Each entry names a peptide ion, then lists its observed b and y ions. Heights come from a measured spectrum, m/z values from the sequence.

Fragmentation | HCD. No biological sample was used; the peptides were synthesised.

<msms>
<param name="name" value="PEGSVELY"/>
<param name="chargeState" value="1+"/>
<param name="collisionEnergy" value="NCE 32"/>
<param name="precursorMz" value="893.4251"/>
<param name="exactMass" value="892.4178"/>
<moz>182.081 227.103 284.124 295.165 371.156 470.225 523.276 599.267 667.330 712.351</moz>
<h>100 699 909 120 999 380 20 949 60 320</h>
<label>"y1" "b2" "b3" "y2" "b4" "b5" "y4" "b6" "y6" "b7"</label>
</msms>

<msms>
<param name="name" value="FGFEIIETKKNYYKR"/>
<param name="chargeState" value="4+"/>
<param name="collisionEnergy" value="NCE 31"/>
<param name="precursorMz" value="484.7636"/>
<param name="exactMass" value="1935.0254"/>
<moz>175.119 205.097 303.214 315.174 352.166 367.545 372.195 410.559 436.243 448.254 466.277 481.208 485.949 500.290 528.963 550.814 577.986 594.292 596.993 597.332 615.336 629.341 654.353 671.878 728.420 743.383 792.941 871.478 999.573 1100.621 1229.664</moz>
<h>210 769 50 20 70 90 50 20 100 150 90 160 170 130 130 450 260 80 370 410 729 70 20 999 659 140 539 120 30 30 30</h>
<label>"y1" "b2" "y2" "y4++" "b3" "y8+++" "y5++" "y9+++" "y6++" "y10+++" "y3" "b4" "y11+++" "y7++" "y12+++" "y8++" "y13+++" "b5" "y14+++" "b10++" "y9++" "y4" "b11++" "y10++" "y11++" "y5" "y12++" "y6" "y7" "y8" "y9"</label>
</msms>

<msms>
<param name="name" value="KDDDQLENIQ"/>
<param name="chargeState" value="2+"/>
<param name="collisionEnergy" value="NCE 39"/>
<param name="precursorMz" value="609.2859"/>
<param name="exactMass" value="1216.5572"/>
<moz>147.076 244.129 260.160 358.167 359.156 474.183 536.251 602.242 715.326 844.368 958.411 1071.495</moz>
<h>999 80 100 30 70 180 30 310 310 250 370 60</h>
<label>"y1" "b2" "y2" "b6++" "b3" "b4" "b9++" "b5" "b6" "b7" "b8" "b9"</label>
</msms>

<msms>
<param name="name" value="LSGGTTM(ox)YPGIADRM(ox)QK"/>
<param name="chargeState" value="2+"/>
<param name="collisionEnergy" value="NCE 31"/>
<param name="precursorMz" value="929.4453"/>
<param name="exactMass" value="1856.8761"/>
<moz>147.113 201.123 315.166 516.269 517.262 578.308 597.800 664.297 693.335 721.842 764.372 792.363 800.877 827.360 829.387 872.903 877.456 934.477 1031.530 1194.594 1341.629 1442.677</moz>
<h>32 32 32 75 43 172 32 75 97 97 247 21 43 97 172 97 54 97 999 204 32 54</h>
<label>"y1" "b2" "b4" "y9++" "b6" "y4" "y10++" "b7" "y5" "y12++" "y6" "b15++" "y14++" "b8" "y15++" "y16++" "y7" "y8" "y9" "y10" "y11" "y12"</label>
</msms>